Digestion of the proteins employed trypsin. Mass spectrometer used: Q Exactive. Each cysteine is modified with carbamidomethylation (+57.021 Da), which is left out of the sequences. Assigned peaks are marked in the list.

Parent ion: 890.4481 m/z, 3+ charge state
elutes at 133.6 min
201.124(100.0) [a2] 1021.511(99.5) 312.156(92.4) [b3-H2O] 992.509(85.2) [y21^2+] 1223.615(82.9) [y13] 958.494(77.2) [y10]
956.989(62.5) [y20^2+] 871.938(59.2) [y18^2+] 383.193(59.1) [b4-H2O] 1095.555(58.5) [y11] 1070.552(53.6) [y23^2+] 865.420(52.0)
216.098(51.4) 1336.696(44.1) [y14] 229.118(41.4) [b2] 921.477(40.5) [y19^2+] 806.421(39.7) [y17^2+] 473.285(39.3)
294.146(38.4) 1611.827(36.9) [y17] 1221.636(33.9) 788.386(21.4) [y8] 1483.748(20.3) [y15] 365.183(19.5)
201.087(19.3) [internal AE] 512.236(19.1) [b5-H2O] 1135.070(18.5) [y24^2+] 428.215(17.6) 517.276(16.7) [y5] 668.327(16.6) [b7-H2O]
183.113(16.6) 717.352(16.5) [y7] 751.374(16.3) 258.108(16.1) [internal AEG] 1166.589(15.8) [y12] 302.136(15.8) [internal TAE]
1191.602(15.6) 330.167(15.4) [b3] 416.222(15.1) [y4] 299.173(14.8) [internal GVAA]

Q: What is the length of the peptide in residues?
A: The peptide is 28 residues long.

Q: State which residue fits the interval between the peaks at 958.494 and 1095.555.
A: Delta = 137.061; match: histidine (H) (residue mass 137.059).

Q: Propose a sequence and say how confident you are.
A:
1. EVTAEGVAAVMGAFLGAHGLAAETGPSR 99%